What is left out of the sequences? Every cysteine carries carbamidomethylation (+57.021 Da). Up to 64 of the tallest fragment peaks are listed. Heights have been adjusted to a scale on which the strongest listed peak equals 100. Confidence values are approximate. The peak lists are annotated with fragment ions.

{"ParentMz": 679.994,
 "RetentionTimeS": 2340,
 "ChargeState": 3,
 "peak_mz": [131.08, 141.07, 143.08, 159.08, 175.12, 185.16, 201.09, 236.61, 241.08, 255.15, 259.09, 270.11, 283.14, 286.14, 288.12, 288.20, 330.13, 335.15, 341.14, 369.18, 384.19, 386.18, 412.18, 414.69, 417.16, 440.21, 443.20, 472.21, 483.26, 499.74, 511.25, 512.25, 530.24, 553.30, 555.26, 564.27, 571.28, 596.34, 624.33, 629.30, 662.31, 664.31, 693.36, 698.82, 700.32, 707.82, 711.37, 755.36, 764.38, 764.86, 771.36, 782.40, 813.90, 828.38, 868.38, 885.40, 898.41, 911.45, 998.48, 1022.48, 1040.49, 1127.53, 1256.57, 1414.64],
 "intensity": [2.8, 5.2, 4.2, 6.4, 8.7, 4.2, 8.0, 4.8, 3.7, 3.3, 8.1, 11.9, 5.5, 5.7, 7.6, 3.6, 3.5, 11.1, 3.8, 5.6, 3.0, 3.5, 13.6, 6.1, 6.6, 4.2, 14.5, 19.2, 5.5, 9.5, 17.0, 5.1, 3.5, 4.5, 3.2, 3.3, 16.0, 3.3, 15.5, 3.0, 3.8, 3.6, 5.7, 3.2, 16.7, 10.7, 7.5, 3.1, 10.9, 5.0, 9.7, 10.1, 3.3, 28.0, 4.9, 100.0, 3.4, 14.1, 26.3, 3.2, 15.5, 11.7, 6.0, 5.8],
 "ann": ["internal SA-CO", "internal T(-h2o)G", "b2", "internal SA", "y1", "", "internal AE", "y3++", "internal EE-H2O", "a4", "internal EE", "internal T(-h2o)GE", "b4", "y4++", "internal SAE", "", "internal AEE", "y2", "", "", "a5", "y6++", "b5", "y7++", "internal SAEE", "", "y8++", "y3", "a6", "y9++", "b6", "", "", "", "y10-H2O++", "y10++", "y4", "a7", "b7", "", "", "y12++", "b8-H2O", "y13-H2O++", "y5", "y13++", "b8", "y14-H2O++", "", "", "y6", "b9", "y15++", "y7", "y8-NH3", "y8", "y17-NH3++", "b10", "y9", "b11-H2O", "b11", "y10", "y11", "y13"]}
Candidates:
* AAT(-h2o)GEVISAEELGGAEVHCR | 70%
* AATGE(-h2o)VISAEELGGAEVHCR | 15%
Protein: Propionyl CoA carboxylase beta subunit (lpg1827, Q5ZUH1) | Protein's organism: Legionella pneumophila | Precursor neutral mass: 2036.960 Da

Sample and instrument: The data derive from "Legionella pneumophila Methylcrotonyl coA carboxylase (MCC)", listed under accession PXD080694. The study covers Legionella pneumophila subsp. pneumophila and Legionella pneumophila subsp. pneumophila str. Philadelphia 1. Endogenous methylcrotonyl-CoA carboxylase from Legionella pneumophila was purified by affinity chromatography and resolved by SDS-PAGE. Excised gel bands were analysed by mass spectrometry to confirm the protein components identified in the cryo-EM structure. Recorded for this sample: strain: Philadelphia 1 (ATCC 33152); extract: StrepXT affinity purification, SDS-PAGE gel band. Peptides were generated by digestion with trypsin. Tandem mass spectra were obtained on Orbitrap Exploris 240.